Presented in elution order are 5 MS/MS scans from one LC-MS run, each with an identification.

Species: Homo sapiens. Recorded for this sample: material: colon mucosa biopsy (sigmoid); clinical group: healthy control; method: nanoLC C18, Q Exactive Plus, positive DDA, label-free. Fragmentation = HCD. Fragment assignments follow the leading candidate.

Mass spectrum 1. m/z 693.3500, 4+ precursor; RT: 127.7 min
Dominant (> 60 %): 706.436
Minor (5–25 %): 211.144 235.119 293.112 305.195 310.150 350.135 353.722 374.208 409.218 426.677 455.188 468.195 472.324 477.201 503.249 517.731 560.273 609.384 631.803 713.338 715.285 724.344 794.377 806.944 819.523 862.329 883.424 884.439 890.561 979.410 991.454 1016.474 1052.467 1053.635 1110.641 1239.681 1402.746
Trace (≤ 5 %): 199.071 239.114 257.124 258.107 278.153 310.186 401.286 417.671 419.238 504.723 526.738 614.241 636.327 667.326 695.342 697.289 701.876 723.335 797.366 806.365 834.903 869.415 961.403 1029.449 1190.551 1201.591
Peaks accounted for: [(401.286, "y3"), (472.324, "y4"), (609.384, "y5"), (305.195, "y5²⁺"), (706.436, "y6"), (353.722, "y6²⁺"), (819.523, "y7"), (890.561, "y8"), (1110.641, "y10"), (1239.681, "y11"), (1402.746, "y12"), (701.876, "y12²⁺"), (806.944, "y14²⁺"), (211.144, "int(PI)"), (235.119, "int(PH)"), (239.114, "int(TH)"), (293.112, "int(YE)"), (350.135, "int(YEG)"), (374.208, "int(PIY)"), (419.238, "int(ALPH)"), (503.249, "int(PIYE)"), (560.273, "int(PIYEG)"), (723.335, "int(PIYEGY)")]
Top candidate: (+42.01)-M(+15.99)DSGDGVTHTVPIYEGYALPHAILR
Est. probability: 90%
Alternative assignments: none found
Molecular formula: C123H188N32O39S
Monoisotopic mass: 2769.3432 Da
Cleavages seen: 10 of 24
Neutral mass: 2769.371 Da

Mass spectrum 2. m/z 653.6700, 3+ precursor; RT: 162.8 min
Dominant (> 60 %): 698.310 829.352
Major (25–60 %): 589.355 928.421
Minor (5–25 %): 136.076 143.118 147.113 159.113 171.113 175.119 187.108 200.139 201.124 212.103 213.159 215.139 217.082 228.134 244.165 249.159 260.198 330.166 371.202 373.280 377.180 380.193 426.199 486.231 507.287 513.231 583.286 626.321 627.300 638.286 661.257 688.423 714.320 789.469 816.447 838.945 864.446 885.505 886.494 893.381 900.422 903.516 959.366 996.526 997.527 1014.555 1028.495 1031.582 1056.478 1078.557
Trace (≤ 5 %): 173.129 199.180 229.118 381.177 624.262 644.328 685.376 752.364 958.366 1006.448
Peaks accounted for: [(147.113, "y1"), (260.198, "y2"), (373.280, "y3"), (589.355, "y5"), (688.423, "y6"), (789.469, "y7"), (903.516, "y8"), (1031.582, "y9"), (371.202, "b3"), (486.231, "b4"), (583.286, "b5"), (698.310, "b6"), (829.352, "b7"), (928.421, "b8"), (1056.478, "b9"), (885.505, "y8-H2O"), (886.494, "y8-NH3"), (1014.555, "y9-NH3"), (507.287, "y9-H2O²⁺"), (187.108, "a2"), (900.422, "a8"), (173.129, "int(TV-CO)"), (200.139, "int(VQ-CO)"), (201.124, "int(TV)"), (217.082, "int(SE)"), (228.134, "int(VQ)"), (330.166, "int(SEL)")]
Top candidate: DVRDPDMVQNTVSELIK
Est. probability: 99%
Alternative assignments: none found
Molecular formula: C82H139N23O30S
Monoisotopic mass: 1957.9779 Da
Cleavages seen: 13 of 16
Neutral mass: 1957.988 Da

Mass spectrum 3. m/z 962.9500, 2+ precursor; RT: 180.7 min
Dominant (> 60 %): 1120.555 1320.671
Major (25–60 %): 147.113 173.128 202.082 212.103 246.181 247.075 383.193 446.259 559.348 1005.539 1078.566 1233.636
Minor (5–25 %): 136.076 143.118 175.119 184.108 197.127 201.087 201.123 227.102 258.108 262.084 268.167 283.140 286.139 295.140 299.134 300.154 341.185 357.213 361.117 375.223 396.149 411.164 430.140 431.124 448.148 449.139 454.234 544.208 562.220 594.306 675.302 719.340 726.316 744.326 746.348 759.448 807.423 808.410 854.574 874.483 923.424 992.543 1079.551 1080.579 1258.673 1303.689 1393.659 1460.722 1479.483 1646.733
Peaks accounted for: [(147.113, "y1"), (246.181, "y2"), (375.223, "y3"), (446.259, "y4"), (559.348, "y5"), (759.448, "y7"), (874.483, "y8"), (1005.539, "y9"), (1120.555, "y10"), (1233.636, "y11"), (1320.671, "y12"), (247.075, "b2"), (361.117, "b3"), (448.148, "b4"), (357.213, "y3-H2O"), (1460.722, "y13-NH3"), (430.140, "b4-H2O"), (431.124, "b4-NH3"), (173.128, "int(SL-CO)"), (201.087, "int(AE)"), (201.123, "int(SL)"), (202.082, "int(NS)"), (300.154, "int(AEV)")]
Top candidate: MDNSR(+0.98)SLDMDSIIAEVK
Est. probability: 99%
Alternative assignments: none found
Molecular formula: C78H133N21O31S2
Monoisotopic mass: 1923.8918 Da
Cleavages seen: 14 of 16
Neutral mass: 1923.885 Da

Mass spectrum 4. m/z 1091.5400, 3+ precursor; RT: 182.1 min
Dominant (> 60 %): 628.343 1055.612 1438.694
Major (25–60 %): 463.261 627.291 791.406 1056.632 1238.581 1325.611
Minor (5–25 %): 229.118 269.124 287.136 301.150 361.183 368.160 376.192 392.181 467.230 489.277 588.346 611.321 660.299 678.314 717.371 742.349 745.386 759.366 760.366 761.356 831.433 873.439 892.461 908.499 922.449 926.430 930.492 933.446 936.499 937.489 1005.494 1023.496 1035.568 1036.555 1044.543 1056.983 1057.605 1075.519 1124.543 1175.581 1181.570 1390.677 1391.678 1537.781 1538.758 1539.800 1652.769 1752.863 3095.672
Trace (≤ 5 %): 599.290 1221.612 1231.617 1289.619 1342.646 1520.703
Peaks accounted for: [(361.183, "y3"), (628.343, "y6"), (791.406, "y7"), (922.449, "y8"), (1023.496, "y9"), (1124.543, "y10"), (1181.570, "y11"), (1238.581, "y12"), (1325.611, "y13"), (1438.694, "y14"), (1537.781, "y15"), (1752.863, "y17"), (611.321, "y6-NH3"), (1005.494, "y9-H2O"), (1391.678, "b25-NH3²⁺"), (229.118, "int(DI)"), (269.124, "int(ANT-H2O)"), (287.136, "int(ANT)"), (392.181, "int(DLY)")]
Top candidate: (+43.01)-KC(+57.02)DVDIRKDLYANTVLSGGTTMYPGIADR
Est. probability: 85%
Alternative assignments: something unlisted, 15%
Molecular formula: C139H226N40O47S2
Monoisotopic mass: 3271.5965 Da
Cleavages seen: 12 of 28
Neutral mass: 3271.598 Da

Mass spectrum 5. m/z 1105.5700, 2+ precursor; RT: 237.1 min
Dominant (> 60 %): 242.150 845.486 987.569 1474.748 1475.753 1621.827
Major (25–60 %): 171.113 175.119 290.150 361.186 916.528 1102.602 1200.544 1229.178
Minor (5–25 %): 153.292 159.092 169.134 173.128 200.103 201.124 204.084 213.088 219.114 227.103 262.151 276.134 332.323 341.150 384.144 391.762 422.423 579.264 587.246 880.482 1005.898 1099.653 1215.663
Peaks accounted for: [(175.119, "y1"), (262.151, "y2"), (845.486, "y7"), (916.528, "y8"), (987.569, "y9"), (1102.602, "y10"), (1215.663, "y11"), (1474.748, "y14"), (1621.827, "y15"), (171.113, "b2"), (242.150, "b3"), (173.128, "int(LS-CO)"), (200.103, "int(AQ)"), (201.124, "int(LS)"), (219.114, "int(AF)"), (276.134, "int(QF)"), (290.150, "int(AAF)"), (361.186, "int(AAFA)"), (1475.753, "y14 iso1")]
Top candidate: VAAFAQFGSDLDAATQQLLSR via the M+1 peak
Est. probability: 90%
Alternative assignments: none found
Molecular formula: C97H153N27O32
Monoisotopic mass: 2208.1175 Da
Cleavages seen: 11 of 20
Neutral mass: 2209.125 Da (M+1 peak)